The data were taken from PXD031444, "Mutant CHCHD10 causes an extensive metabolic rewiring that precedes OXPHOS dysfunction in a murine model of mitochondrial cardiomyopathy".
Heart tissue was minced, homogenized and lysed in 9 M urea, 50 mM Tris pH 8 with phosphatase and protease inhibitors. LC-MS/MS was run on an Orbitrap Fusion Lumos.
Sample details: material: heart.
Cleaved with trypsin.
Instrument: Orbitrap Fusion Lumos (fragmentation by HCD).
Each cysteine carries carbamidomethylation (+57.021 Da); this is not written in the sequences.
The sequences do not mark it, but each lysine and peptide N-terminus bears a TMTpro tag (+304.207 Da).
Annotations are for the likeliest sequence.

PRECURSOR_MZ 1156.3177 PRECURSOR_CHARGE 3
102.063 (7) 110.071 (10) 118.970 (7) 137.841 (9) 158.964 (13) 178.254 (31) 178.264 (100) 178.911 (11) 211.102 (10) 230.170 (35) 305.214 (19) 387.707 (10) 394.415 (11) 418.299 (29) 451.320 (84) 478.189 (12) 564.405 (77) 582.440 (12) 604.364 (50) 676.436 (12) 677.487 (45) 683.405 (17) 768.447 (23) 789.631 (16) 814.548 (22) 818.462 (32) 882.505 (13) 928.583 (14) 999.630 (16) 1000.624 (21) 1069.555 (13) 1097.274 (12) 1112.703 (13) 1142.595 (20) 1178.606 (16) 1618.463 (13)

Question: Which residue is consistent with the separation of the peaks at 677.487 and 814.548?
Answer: The gap amounts to 137.061; the matching residue is histidine (H) at residue mass 137.059.

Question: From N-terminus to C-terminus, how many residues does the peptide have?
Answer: Number of residues: 23.

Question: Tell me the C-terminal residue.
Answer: It is lysine (K).

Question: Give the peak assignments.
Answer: 451.32: y1, 564.41: y2, 677.49: y3, 814.55: y4, 928.58: y5, 999.63: y6, 1112.70: y7, 418.30: b1, 604.36: b3, 818.46: b5, 683.41: b7^2+, 768.45: b9^2+, 882.51: b11^2+, 1142.60: b15^2+, 110.07: immonium H, 305.21: whole tag

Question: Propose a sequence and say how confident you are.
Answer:
  LADVDKDGLLDDEEFALANHLIK, secure

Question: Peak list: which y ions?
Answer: y1, y2, y3, y4, y5, y6 and y7.